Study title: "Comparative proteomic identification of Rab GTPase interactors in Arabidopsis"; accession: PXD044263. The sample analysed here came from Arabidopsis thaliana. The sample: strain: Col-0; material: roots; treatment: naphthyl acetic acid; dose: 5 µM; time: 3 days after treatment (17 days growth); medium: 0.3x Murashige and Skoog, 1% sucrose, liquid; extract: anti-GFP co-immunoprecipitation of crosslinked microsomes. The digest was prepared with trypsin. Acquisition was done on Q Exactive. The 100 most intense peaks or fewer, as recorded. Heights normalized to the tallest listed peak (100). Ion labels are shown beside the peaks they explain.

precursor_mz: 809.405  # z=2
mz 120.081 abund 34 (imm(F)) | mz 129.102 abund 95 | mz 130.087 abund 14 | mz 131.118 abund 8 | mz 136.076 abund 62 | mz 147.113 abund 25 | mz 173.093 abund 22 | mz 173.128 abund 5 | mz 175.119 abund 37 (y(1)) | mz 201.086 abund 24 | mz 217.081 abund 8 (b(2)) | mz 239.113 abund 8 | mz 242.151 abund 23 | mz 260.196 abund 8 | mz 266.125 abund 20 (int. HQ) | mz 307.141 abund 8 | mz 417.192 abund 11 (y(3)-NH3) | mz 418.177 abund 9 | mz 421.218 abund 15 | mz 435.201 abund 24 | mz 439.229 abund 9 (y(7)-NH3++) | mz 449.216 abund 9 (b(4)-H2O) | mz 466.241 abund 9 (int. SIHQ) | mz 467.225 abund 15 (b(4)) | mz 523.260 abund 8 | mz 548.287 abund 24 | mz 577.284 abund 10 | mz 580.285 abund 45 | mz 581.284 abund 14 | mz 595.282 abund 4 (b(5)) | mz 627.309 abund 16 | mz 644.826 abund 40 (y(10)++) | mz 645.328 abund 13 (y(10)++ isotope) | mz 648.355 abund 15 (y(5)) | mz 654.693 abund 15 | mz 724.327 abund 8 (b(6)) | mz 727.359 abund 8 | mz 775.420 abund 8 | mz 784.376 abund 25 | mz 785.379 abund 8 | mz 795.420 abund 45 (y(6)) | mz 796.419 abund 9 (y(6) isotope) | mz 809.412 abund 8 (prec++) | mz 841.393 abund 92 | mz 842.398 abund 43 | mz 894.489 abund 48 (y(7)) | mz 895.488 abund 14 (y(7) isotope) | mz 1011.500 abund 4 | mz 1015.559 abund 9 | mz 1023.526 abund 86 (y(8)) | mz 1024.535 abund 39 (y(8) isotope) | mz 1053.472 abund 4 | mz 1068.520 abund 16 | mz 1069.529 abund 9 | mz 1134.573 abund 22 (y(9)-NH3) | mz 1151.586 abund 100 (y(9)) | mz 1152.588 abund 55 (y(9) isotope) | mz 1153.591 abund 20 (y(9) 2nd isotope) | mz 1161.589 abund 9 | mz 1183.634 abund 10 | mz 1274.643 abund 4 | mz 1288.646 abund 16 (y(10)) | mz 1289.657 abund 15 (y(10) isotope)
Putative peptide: ESIHQEVFTLVC[Carbamidomethyl]R
Estimated probability: 99%
PTMs: carbamidomethylation on C12
Monoisotopic mass: 1616.7981 Da
Share of listed intensity explained: 49%
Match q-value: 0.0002
Measured neutral mass: 1616.795 Da